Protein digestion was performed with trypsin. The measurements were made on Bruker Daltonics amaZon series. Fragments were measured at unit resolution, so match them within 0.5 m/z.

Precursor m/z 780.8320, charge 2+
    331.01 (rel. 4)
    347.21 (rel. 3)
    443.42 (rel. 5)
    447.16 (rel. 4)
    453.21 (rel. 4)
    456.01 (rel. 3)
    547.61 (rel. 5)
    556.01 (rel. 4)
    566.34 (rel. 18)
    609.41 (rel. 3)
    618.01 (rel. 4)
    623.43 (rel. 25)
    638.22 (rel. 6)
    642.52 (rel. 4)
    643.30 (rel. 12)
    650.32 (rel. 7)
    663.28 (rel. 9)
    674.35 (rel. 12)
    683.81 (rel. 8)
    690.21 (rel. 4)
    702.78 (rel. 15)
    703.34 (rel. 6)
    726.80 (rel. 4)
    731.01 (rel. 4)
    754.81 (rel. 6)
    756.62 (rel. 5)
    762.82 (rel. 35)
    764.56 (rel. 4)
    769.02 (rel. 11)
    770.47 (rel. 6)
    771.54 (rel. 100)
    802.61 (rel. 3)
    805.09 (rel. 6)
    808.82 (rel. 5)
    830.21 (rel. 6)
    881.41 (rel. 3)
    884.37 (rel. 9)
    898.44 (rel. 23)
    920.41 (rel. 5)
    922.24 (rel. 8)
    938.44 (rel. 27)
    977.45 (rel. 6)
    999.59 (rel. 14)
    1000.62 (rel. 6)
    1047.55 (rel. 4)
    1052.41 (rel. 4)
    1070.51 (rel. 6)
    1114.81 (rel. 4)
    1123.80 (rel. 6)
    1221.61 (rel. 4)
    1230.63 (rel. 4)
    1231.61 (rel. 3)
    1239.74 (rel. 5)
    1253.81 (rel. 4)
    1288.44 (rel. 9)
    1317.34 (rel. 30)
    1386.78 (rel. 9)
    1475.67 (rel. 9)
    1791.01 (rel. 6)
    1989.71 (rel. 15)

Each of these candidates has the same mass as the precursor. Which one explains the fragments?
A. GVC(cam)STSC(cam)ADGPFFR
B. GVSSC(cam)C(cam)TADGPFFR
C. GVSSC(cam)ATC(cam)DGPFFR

Option C. For the b and y ions, the match counts are 6 for A, 11 for B and 13 for C.

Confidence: confident
Explained peaks:
- 566.34: y4
- 623.43: y5
- 898.44: y7
- 999.59: y8
- 1070.51: y9
- 1230.63: y10
- 1317.34: y11
- 702.78: y12++
- 663.28: b7
- 938.44: b9
- 1239.74: b12
- 1386.78: b13
- 881.41: y7-NH3
- 1052.41: y9-H2O
- 650.32: y11-H2O++
- 920.41: b9-H2O
- 977.45: b10-H2O
- 1221.61: b12-H2O
- 771.54: p-H2O++
- 1000.62: y8 13C
- 1231.61: y10 13C